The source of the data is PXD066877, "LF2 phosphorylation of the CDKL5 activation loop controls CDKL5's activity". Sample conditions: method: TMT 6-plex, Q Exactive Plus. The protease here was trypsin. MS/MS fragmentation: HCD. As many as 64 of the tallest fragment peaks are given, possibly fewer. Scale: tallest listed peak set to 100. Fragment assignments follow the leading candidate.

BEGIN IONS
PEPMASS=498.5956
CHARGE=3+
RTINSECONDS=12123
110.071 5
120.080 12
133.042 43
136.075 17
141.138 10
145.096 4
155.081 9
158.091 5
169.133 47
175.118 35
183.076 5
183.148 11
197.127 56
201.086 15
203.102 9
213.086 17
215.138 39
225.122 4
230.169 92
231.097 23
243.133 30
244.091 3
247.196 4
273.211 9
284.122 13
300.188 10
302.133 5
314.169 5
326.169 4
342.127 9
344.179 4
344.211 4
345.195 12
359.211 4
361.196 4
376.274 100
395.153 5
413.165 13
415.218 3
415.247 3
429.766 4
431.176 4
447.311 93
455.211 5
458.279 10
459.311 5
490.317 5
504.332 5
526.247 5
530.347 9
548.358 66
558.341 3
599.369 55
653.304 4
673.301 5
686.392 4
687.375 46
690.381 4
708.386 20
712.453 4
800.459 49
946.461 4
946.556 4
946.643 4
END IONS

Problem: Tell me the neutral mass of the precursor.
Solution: In daltons, 1492.765, from (m/z − 1.00728) × 3.

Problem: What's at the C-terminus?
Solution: Lysine (K).

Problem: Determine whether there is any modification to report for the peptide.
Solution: Yes, as follows: carbamidomethylation on C8 and a TMT 6/10/11-plex tag on K11.

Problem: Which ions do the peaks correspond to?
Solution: y1 +K[TMT6plex] 376.27; y2 +A 447.31; y3 +T 548.36; y4 +C[Carbamidomethyl] 708.39; b2 +LE 243.13; b3 +A 314.17; b6 +ETE 673.30; y3-H2O 530.35; y4-H2O 690.38; b2-H2O 225.12; b5-H2O 526.25; a2 215.14; AET-H2O internal 284.12; AET internal 302.13; TEL-H2O internal 326.17; TEL internal 344.18; EAET internal 431.18; imm C(cam) 133.04; cleaved tag 230.17

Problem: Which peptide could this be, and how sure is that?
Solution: LEAETELC[Carbamidomethyl]TAK[TMT6plex]
Certainty: 0.99